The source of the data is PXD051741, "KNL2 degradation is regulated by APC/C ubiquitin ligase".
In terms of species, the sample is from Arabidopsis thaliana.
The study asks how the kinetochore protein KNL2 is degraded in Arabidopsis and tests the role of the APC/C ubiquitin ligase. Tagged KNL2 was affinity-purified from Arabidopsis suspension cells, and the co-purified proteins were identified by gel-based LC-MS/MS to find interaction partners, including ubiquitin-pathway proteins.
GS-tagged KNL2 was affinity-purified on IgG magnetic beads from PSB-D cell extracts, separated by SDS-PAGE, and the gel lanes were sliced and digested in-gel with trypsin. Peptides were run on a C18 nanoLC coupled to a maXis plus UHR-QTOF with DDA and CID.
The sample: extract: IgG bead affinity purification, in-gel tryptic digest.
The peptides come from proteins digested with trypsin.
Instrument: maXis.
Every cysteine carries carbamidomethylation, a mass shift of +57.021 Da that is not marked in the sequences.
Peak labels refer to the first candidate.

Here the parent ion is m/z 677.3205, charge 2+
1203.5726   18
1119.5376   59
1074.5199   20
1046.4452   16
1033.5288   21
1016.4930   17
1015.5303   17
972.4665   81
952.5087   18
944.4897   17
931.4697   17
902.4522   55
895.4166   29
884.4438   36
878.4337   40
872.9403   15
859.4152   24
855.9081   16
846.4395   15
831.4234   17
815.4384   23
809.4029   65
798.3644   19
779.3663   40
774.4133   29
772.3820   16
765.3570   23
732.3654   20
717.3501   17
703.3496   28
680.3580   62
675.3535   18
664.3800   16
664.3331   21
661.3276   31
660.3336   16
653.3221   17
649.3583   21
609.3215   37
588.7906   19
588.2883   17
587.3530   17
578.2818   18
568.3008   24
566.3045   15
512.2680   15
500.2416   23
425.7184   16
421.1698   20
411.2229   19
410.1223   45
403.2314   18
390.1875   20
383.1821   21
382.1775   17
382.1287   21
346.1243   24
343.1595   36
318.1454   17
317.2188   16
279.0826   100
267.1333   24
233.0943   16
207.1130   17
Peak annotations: a2 = 207.1130 | y3 = 317.2188 | b3 = 382.1775 | internal AYEG = 421.1698 | y5 = 609.3215 | y6 = 680.3580 | y7 = 809.4029 | y8 = 972.4665 | y9 = 1119.5376
First choice: AYFYEAYEGLK (99%)
Mods: none
Theoretical neutral mass: 1352.6289 Da
Error: -1.8 ppm
Intensity explained: 22%
Bond coverage: 6 of 10
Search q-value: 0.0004
Observed mass: 1352.626 Da